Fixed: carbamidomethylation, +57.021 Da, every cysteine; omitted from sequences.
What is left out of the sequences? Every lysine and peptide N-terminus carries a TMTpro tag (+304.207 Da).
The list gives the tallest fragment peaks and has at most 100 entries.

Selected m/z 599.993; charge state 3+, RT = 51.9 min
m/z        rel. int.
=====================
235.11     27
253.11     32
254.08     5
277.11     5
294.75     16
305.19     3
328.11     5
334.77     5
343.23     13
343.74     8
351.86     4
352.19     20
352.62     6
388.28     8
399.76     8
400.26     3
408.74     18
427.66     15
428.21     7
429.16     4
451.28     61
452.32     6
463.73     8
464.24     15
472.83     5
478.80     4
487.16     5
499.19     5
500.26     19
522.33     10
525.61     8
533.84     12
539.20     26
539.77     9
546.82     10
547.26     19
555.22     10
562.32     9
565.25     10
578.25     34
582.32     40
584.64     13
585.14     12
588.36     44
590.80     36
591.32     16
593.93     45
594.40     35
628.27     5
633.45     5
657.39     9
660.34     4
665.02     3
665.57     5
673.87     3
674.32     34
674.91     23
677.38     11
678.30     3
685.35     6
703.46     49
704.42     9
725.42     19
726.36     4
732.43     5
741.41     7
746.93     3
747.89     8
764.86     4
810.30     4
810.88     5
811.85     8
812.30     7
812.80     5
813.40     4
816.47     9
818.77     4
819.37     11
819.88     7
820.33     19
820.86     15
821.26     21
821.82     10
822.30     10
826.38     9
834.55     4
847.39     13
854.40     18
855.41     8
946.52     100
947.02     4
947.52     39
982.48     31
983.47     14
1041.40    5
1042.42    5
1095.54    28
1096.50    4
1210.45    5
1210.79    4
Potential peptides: {"GSEFEQIN(deam)HK": "secure"}
Formula: C67[13C]14H126N16[15N]4O25; Matched intensity: 36%; Cleavages seen: 7 of 9; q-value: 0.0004; Protein's organism: Streptomyces formicae
Fragment assignments:
y1 451.28
y3 703.46
prec-H2O 3+ 593.93
y2 588.36
b3 578.25
b9 2+ 674.32
b6 982.48
b7 1095.54
y3 2+ 352.19
b4 725.42
b5 854.40
y4 2+ 408.74
y2 2+ 294.75
b5 2+ 427.66
b6 isotope 983.47
y4 816.47
y3 isotope 704.42
b5 isotope 855.41
y3-H2O 685.35
y1 isotope 452.32
y5 2+ 472.83
b7 isotope 1096.50
b4 isotope 726.36

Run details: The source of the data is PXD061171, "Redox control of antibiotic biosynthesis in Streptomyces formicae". The sample material stems from Streptomyces formicae. Sample conditions: material: whole-cell biomass; medium: SFM agar; time: 5 days growth. Enzyme: trypsin. Data were collected with CID fragmentation on Orbitrap Eclipse. Expect fragment mass errors of up to 0.5 m/z.